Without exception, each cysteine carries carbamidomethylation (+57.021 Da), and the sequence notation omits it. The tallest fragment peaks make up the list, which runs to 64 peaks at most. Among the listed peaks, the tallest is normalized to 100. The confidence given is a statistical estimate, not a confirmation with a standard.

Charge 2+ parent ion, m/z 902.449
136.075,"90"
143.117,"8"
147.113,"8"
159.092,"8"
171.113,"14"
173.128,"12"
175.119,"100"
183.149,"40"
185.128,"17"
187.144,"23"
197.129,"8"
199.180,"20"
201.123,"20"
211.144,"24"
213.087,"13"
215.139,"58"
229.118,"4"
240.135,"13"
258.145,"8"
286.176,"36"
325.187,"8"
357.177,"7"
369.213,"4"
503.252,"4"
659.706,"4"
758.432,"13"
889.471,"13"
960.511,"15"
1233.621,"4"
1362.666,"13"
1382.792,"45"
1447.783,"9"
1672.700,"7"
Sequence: LGN(deam)GVQ(deam)CLAMGWGLLGR (probable, 85%)
Modifications: deamidation on N3 and deamidation on Q6 | Explained intensity: 29% | Bonds covered: 7 of 16 | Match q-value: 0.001 | Protein: Neutrophil elastase (ELANE, P08246) | Location: 145-161 | Species: Homo sapiens
Matched peaks:
- 175.119: y1 +R
- 758.432: y7
- 889.471: y8 +M
- 960.511: y9 +A
- 1233.621: y11 +CL
- 1362.666: y12 +Q(deam)
- 171.113: b2 +LG
- 143.117: a2
- 258.145: a3
- 159.092: immonium W

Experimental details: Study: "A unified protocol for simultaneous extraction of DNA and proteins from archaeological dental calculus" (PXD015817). Origin (species): Homo sapiens. Recorded for this sample: material: archaeological dental calculus. Protein digestion was performed with trypsin. Acquired on Q Exactive.